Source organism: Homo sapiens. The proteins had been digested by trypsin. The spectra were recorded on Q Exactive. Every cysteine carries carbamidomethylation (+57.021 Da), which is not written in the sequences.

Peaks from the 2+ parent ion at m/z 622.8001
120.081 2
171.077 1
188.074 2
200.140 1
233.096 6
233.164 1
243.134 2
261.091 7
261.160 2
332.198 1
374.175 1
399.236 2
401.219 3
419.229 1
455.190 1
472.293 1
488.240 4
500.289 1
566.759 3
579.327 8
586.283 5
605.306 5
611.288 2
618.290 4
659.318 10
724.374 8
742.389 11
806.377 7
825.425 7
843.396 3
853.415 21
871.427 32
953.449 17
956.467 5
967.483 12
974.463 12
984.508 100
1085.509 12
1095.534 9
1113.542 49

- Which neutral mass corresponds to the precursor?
  1243.586 Da, found by subtracting 1.00728 from the m/z and multiplying the difference by 2.

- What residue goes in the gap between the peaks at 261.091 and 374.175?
  The gap is 113.084, which matches leucine or isoleucine (L/I), residue mass 113.084.

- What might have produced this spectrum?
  {"MELERPGGNEI": "confident, 99%"}

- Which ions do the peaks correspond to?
  233.10 a2, 243.13 y2-H2O, 261.09 b2, 374.18 b3, 399.24 internal-LER, 455.19 internal-PGGNE, 586.28 y6, 659.32 b5, 724.37 y7-H2O, 742.39 y7, 853.42 y8-H2O, 871.43 y8, 967.48 y9-NH3, 984.51 y9, 1095.53 y10-H2O

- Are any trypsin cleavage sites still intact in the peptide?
  No.

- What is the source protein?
  Fibrinogen alpha chain (FGA, P02671), residues 259 to 269.

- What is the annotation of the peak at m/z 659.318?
  The m/z 659.318 peak is b5, meaning the first 5 residues (MELER), charge 1+.